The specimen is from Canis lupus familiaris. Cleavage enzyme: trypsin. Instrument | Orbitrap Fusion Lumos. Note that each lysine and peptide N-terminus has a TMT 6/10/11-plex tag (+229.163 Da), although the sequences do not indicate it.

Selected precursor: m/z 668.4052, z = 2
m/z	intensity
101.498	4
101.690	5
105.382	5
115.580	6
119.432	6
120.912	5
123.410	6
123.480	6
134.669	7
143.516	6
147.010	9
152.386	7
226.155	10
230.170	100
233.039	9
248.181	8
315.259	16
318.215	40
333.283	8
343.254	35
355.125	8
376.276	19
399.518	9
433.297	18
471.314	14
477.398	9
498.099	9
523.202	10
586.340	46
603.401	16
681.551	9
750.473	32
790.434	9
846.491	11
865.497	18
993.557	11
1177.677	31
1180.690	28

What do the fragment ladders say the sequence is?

Given a precursor m/z of 668.4052 and a charge of 2+, the neutral mass equals 1334.796 Da.

y-ion ladder, read starting at the C-terminus, from H2O plus a proton (19.018):
y1 376.276: +357.258 = K(+229.16)
y2 433.297: +57.021 = G
y4 603.401: +170.104 = possibly A + V, or G + L/I (order not shown)
y5 750.473: +147.072 = F
y6 865.497: +115.024 = D
y7 993.557: +128.060 = Q
Difference between MH+ and the last y ion: 342.25 = L/I with the terminal +229.16

b series (read from the N-terminus; start 1.007, a proton):
b1 343.254: +342.247 = L/I with the terminal +229.16
b2 471.314: +128.060 = Q
b3 586.340: +115.026 = D
b5 790.434: +204.094 = possibly F + G (order not shown)
Difference between MH+ less water and the last b ion: 527.36 = a stretch of undetermined residues

Given the precursor mass, the b ion at 790.434 and the y ion at 603.401 break bonds that are 57.02 apart: G
Given the precursor mass, the b ion at 790.434 and the y ion at 433.297 break bonds that are 113.08 apart: L/I

The peptide that matches is LQDFGLGK, with a calculated mass of 1334.796 Da. The steps do not tell L from I, so the letters chosen there are not shown by the ladders.

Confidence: confident
Assigned peaks: 230.170 [whole tag], 586.340 [b3], 343.254 [b1], 750.473 [y5], 376.276 [y1], 433.297 [y2], 865.497 [y6], 603.401 [y4], 315.259 [a1], 471.314 [b2], 993.557 [y7], 790.434 [b5]